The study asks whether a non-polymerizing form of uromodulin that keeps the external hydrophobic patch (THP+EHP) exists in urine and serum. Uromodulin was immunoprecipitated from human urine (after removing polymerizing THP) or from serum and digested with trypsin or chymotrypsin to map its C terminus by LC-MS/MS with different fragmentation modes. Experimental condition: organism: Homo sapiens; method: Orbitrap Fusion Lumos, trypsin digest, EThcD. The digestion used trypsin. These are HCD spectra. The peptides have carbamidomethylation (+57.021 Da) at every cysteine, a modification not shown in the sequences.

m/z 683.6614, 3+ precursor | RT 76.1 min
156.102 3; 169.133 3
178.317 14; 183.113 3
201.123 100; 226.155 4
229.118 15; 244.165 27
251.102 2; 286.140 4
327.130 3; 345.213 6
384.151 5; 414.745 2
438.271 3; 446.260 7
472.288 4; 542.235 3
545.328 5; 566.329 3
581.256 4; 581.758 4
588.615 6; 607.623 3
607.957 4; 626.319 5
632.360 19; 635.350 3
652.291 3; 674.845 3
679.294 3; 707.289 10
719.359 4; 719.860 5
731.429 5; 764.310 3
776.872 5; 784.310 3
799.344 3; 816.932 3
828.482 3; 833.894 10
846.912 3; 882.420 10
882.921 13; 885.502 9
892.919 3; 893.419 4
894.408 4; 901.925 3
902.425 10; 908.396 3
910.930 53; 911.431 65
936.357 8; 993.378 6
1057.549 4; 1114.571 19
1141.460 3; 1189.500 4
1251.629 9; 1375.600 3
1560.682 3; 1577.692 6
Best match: DIGPNDWHGGDGPVSVTTPK
Estimated probability: 99%
Modifications: none
Molecular formula: C89H133N25O31
Calculated monoisotopic mass: 2047.9599 Da
Bond coverage: 16 of 19
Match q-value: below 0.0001
Neutral mass: 2047.962 Da
Order taken from the database: D1-I2, G10-D11, P19-K20
Assignments:
201.123,a(2)
226.155,y(2)-H2O
229.118,b(2)
244.165,y(2)
286.140,b(3)
327.130,internal-PND
345.213,y(3)
384.151,internal-GPND
414.745,y(8)(2+)
446.260,y(4)
545.328,y(5)
588.615,y(17)(3+)
607.623,y(18)(3+)
607.957,y(18)(3+) 13C
626.319,y(13)(2+)
632.360,y(6)
707.289,internal-PNDWHG
719.359,y(14)(2+)
719.860,y(14)(2+) 13C
731.429,y(7)
776.872,y(15)(2+)
828.482,y(8)
833.894,y(16)(2+)
882.420,y(17)(2+)
882.921,y(17)(2+) 13C
885.502,y(9)
894.408,b(18)-H2O(2+)
901.925,y(18)-H2O(2+)
902.425,y(18)-NH3(2+)
910.930,y(18)(2+)
911.431,y(18)(2+) 13C
1057.549,y(11)
1114.571,y(12)
1251.629,y(13)